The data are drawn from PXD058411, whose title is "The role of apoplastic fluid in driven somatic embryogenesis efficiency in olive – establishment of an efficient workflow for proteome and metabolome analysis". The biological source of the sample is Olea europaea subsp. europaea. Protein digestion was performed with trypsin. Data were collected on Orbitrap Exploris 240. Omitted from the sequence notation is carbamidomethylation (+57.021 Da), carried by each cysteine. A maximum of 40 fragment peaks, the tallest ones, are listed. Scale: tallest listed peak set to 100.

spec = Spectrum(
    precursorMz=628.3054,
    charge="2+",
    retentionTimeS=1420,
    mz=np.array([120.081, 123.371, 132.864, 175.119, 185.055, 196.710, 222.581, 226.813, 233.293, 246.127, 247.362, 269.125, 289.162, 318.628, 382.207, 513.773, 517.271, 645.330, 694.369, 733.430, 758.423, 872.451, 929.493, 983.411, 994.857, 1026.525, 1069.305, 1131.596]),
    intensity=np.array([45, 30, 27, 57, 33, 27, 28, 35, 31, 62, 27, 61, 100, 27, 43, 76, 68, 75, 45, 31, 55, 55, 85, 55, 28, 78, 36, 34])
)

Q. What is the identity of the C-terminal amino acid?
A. Arginine, R.

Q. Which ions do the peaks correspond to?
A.
y1 175.119
y2 289.162
y4 517.271
y5 645.330
y6 758.423
y7 872.451
y8 929.493
y9 1026.525
y9^2 513.773
internal NPG 269.125
internal PGNL 382.207

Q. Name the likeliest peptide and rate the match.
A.
  DNPGNLQIDNR, probability 0.99